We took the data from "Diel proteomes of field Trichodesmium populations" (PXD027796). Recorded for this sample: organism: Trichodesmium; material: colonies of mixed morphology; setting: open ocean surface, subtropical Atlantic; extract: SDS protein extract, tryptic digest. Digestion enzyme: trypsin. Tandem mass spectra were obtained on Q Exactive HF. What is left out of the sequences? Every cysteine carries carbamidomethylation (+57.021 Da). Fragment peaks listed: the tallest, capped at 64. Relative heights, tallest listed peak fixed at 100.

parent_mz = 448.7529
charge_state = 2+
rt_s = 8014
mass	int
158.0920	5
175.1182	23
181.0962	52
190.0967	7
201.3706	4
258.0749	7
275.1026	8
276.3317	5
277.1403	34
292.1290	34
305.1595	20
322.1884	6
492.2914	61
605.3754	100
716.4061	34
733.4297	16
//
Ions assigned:
- y1 +R, 175.1182
- y2 +F, 322.1884
- y4 +GL, 492.2914
- y5 +I, 605.3754
- y6 +Q, 733.4297
- b2 +YQ, 292.1290
- y1-NH3, 158.0920
- y2-NH3, 305.1595
- y6-NH3, 716.4061
- b2-NH3, 275.1026
Rank 1: YQIGLFR [confident, 99%]
Mods: none
Formula: C43H65N11O10
Precursor error: -0.4 ppm
Share of listed intensity explained: 74%
Bond coverage: 5 of 6
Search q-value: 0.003
Measured neutral mass: 895.491 Da
Residues the ladder does not order: G4-L5